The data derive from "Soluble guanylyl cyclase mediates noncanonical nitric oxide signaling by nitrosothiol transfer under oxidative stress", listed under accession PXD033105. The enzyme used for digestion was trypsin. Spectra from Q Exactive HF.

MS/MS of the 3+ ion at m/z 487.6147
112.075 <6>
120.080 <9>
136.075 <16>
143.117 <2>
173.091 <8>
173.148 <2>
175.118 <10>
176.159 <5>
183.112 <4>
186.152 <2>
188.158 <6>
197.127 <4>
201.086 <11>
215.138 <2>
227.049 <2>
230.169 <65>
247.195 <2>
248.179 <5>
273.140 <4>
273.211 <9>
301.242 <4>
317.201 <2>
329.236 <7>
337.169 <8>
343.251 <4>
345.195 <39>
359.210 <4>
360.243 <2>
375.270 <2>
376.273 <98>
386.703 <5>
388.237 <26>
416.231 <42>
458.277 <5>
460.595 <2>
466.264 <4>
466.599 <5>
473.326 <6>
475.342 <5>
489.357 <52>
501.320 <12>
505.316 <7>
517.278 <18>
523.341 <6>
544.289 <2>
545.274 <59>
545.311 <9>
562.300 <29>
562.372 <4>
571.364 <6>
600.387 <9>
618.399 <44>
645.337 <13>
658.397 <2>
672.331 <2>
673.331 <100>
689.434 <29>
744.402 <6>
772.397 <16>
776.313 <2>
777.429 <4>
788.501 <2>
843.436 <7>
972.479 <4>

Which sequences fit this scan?
(tmt)-DAEQVAELK(tmt)
Certainty: 0.99

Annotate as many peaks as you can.
376.27 → y1
489.36 → y2
618.40 → y3
689.43 → y4
788.50 → y5
345.20 → b1
416.23 → b2
545.27 → b3
673.33 → b4
772.40 → b5
843.44 → b6
972.48 → b7
600.39 → y3-18
317.20 → a1
388.24 → a2
517.28 → a3
645.34 → a4
744.40 → a5
173.09 → int AE-28
201.09 → int AE
230.17 → cleaved tag

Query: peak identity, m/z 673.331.
m/z 673.331 is due to b4, that is, the first 4 residues (DAEQ), charge 1+.

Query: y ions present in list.
y1, y2, y3, y4 and y5.

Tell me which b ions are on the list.
b1, b2, b3, b4, b5, b6 and b7.